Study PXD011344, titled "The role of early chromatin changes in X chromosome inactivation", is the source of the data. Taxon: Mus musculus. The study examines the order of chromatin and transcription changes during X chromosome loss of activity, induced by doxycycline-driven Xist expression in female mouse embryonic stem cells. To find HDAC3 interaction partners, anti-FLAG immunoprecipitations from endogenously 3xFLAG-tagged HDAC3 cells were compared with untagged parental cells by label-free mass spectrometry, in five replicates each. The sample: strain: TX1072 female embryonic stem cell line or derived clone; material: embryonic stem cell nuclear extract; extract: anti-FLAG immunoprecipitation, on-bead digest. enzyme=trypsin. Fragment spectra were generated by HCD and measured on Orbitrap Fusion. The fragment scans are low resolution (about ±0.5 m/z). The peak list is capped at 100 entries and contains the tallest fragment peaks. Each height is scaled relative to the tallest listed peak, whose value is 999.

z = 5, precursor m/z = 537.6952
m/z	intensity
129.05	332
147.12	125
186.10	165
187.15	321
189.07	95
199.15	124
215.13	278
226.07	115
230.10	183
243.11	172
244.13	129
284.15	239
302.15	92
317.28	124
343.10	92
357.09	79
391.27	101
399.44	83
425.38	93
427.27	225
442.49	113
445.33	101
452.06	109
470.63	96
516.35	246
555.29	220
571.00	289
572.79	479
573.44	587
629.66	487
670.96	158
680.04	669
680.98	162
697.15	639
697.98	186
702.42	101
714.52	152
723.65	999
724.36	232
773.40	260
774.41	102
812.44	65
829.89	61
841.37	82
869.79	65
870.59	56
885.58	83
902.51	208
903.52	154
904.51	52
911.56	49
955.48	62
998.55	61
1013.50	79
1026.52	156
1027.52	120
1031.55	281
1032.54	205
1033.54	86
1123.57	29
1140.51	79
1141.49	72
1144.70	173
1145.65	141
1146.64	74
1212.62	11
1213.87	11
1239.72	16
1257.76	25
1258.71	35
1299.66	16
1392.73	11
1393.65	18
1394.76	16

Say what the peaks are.
129.05,y1-H2O+
147.12,y1+
186.10,b2+
243.11,y2-NH3+
317.28,y3+
427.27,b4+
445.33,y4+
452.06,y8++
516.35,y9++
555.29,b5+
571.00,b10++
572.79,y10++
573.44,y5+
629.66,y17+++ or y11++
670.96,y12-H2O++
680.04,y12++
702.42,y6+
714.52,b13++ or y13-H2O++
723.65,y13++
773.40,y7+ or y14++
829.89,y15++
885.58,y8-NH3+
902.51,y8+
903.52,y8+ isotope
911.56,b8+
998.55,a9+
1013.50,y9-H2O+
1026.52,b9+
1027.52,b9+ isotope
1031.55,y9+
1032.54,y9+ isotope
1123.57,b10-NH3+
1140.51,b10+
1141.49,b10+ isotope
1144.70,y10+
1145.65,y10+ isotope
1257.76,y11+

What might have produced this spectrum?
ANKLQNELDNVSTLLEEAEKKGIK
Estimated probability: 99%

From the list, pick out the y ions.
y1, y3, y4, y5, y6, y8, y9, y10, y11, y12, y13 and y15.